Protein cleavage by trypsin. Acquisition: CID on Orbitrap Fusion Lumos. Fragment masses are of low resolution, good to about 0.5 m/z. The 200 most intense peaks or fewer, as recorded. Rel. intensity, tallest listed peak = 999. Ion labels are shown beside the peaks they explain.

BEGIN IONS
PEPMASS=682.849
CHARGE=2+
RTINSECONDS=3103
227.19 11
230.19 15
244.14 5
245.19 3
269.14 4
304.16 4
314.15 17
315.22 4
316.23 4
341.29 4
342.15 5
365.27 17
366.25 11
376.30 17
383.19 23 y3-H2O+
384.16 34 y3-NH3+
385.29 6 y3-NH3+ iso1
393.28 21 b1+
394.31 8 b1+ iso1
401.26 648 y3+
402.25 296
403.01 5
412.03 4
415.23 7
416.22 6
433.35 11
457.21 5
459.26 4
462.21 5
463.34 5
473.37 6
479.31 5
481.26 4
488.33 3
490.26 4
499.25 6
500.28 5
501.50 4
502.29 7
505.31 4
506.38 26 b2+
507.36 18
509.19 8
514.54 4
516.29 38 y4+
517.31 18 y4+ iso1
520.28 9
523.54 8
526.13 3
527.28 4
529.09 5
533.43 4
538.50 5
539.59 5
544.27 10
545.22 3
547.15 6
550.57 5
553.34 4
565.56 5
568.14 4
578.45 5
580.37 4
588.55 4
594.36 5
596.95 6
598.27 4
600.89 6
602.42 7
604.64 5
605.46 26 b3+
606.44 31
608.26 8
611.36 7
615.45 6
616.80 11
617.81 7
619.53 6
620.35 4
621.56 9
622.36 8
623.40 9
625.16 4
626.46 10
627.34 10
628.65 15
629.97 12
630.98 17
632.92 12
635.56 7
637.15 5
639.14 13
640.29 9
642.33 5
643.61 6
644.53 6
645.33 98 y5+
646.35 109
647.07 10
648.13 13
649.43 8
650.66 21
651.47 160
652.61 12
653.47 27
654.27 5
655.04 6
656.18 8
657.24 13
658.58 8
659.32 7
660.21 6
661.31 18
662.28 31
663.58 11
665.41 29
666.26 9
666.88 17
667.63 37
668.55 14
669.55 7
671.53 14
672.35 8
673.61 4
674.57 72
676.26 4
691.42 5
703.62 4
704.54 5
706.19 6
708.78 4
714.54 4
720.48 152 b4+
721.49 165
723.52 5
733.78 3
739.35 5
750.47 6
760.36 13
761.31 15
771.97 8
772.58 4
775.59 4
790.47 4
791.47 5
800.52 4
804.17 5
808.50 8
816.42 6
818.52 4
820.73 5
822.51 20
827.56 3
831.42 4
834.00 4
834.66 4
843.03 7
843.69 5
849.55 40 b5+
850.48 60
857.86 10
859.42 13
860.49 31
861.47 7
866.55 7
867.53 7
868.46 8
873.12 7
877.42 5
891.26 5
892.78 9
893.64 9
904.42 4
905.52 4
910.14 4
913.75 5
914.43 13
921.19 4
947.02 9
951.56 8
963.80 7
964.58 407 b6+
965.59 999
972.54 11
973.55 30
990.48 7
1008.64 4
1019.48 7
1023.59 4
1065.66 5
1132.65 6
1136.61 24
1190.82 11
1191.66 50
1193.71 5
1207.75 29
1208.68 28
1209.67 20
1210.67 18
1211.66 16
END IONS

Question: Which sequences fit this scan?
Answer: (+229.16)-YLVDEDPER
Reliability: 0.99